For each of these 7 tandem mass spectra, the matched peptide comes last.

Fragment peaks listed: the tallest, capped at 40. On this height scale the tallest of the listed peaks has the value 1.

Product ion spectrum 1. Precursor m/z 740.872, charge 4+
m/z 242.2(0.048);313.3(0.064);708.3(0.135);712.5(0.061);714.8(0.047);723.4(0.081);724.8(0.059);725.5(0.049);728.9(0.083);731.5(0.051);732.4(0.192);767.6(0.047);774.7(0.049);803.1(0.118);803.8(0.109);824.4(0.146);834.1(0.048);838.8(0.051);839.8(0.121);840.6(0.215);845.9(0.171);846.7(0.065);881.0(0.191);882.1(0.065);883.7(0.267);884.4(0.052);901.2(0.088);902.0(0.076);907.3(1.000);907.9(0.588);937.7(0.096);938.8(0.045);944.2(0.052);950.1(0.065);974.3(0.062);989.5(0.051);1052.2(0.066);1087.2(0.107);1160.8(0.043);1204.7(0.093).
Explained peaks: 907.3 y24^3; 883.7 y23^3; 881.0 y15^2; 845.9 y22^3; 824.4 y14^2; 839.8 y22-18^3; 803.1 y21^3; 1087.2 y19^2; 937.7 y16^2; 901.2 y24-18^3; 313.3 b3; 974.3 b9; 712.5 y6-18; 242.2 b2; 767.6 y13^2; 1160.8 y20^2
Proposed peptide: IQALQSFADLLINGEHYDSDAIQDKR
Conf.: highly likely, 90%

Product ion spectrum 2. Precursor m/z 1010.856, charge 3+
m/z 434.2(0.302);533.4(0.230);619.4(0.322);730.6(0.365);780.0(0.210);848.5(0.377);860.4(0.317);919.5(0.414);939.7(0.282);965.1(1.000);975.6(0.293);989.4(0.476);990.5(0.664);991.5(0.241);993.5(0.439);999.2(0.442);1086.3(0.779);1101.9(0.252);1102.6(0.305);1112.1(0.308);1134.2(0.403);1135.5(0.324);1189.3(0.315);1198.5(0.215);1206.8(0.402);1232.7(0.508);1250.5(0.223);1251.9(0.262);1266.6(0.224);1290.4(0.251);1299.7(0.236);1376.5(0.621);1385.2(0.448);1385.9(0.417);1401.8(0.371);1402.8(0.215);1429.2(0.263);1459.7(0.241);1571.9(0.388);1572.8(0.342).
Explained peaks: 965.1 y19^2; 1086.3 y21^2; 990.5 y10; 1376.5 b26-18^2; 1232.7 y12; 989.4 b8; 1385.2 b26^2; 919.5 y9; 1206.8 y23^2; 1571.9 b14; 848.5 y8; 1401.8 b12; 730.6 y14^2; 1572.8 b14 isotope; 1135.5 b21^2; 619.4 b5; 860.4 b7; 1102.6 b9; 434.2 y4; 1429.2 b27^2; 1290.4 b24-18^2; 991.5 y10 isotope; 1459.7 y14; 533.4 y5; 1402.8 b12 isotope; 780.0 y15^2
Proposed peptide: TFQEIQIEINNAAVNLNQAASDIVTASR
Conf.: highly likely, 90%

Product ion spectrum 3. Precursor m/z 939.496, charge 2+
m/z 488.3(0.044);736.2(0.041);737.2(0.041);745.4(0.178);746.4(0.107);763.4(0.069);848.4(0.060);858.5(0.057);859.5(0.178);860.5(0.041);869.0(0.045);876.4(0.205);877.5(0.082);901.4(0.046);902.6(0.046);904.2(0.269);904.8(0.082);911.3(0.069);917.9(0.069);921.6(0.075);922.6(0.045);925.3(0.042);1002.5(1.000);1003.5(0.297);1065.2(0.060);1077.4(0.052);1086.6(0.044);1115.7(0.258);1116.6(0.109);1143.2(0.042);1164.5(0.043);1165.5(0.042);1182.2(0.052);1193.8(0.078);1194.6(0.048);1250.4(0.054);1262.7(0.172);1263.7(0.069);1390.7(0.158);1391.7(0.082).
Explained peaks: 1002.5 y9; 1003.5 y9 isotope; 1115.7 y10; 876.4 b7; 859.5 b7-17; 745.4 b6-18; 1262.7 y11; 1390.7 y12; 1116.6 y10 isotope; 1391.7 y12 isotope; 877.5 b7 isotope; 1263.7 y11 isotope; 763.4 b6; 848.4 a7; 858.5 b7-18; 488.3 b4; 860.5 b7-17 isotope
Proposed peptide: ENMIQFLPQSMSLLVK
Conf.: highly likely, 90%

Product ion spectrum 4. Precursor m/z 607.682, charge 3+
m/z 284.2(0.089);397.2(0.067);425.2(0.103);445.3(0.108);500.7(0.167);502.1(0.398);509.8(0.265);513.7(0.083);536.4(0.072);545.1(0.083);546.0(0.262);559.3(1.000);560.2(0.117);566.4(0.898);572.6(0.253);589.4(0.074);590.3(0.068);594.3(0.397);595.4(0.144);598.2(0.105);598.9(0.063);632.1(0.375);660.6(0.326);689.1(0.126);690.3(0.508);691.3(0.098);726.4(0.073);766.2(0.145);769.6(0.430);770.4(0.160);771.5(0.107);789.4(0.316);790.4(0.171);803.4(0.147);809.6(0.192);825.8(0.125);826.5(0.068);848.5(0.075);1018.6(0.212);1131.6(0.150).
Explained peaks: 559.3 y7; 690.3 y8; 769.6 y16^2; 502.1 y6; 594.3 b6; 632.1 b12^2; 660.6 b13^2; 1018.6 b10; 809.6 b17^2; 1131.6 b11; 803.4 y9; 766.2 b16^2; 595.4 b6 isotope; 689.1 b14^2; 825.8 y17^2; 560.2 y7 isotope; 445.3 y5; 284.2 b3
Proposed peptide: AVLPNVPITLIMGGPGSGK
Conf.: almost certain, 99%

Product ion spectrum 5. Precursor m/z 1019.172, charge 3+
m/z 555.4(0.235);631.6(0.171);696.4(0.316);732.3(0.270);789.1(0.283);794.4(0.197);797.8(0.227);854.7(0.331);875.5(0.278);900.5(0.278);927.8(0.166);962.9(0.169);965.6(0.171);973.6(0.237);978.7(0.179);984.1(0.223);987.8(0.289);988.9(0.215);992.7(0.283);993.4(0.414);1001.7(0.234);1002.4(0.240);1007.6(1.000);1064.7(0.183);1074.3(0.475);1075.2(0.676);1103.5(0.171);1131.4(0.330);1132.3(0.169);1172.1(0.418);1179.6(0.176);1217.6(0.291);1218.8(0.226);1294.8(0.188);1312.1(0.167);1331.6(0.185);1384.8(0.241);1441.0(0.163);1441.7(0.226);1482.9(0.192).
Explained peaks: 854.7 b16^2; 696.4 b6; 1217.6 y10; 789.1 b15-18^2; 875.5 y7; 1384.8 b25^2; 1002.4 y17^2; 555.4 a5; 797.8 b15^2; 1218.8 y10 isotope; 1441.7 b26^2; 1331.6 y11-17; 1103.5 y9 or y19^2; 631.6 y5; 965.6 b9
Proposed peptide: QPIPFLPGDSINDSLLMNDLDENTQLR
Conf.: highly likely, 90%

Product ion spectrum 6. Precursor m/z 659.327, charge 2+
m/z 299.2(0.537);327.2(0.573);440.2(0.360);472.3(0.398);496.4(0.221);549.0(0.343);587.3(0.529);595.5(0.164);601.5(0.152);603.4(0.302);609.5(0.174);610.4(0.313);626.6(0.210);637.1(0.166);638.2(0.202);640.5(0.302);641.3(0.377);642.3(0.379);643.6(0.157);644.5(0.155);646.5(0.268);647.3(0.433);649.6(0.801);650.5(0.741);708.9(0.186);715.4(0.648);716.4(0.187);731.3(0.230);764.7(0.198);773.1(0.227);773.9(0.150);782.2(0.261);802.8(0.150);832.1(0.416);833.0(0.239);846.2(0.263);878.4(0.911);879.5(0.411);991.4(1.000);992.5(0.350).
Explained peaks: 991.4 y8; 878.4 y7; 715.4 y6; 327.2 b2; 299.2 a2; 587.3 y5; 879.5 y7 isotope; 472.3 y4; 440.2 b3; 992.5 y8 isotope; 603.4 b4; 846.2 b6; 731.3 b5; 496.4 y8^2; 716.4 y6 isotope
Proposed peptide: YYLYQDPVTR
Conf.: almost certain, 99%

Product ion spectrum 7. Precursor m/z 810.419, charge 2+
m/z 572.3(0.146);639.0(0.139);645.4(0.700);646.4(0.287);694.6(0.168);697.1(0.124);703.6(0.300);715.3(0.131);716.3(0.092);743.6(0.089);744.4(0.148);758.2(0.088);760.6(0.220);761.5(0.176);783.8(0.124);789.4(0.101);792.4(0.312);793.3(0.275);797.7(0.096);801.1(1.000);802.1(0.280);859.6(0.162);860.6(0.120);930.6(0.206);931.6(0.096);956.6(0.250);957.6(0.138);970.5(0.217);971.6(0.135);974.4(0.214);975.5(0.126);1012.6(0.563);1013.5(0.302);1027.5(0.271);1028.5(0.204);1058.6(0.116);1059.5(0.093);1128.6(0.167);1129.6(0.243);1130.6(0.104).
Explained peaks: 801.1 precursor-18^2; 703.6 y12^2; 1129.6 y10; 760.6 y6; 970.5 b9-18; 930.6 y8; 859.6 y7; 744.4 b7-17; 639.0 y11^2; 1058.6 y9; 1130.6 y10 isotope; 931.6 y8 isotope; 1059.5 y9 isotope; 743.6 y6-17 or b7-18
Proposed peptide: VDEFAQAVQEVEKK
Conf.: almost certain, 99%

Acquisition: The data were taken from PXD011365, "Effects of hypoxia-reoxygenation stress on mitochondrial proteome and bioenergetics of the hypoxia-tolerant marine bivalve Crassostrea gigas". The sample was sourced from Magallana gigas. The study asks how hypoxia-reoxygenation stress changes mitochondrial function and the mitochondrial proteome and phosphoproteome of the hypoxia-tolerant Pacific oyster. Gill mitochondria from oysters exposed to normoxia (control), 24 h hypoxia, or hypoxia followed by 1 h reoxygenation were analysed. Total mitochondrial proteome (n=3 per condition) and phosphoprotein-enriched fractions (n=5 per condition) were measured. Sample conditions: material: gill mitochondria; extract: phosphoprotein-enriched mitochondrial proteins. The proteins had been digested by trypsin. Low-resolution MS/MS; allow 0.5 m/z on fragment masses.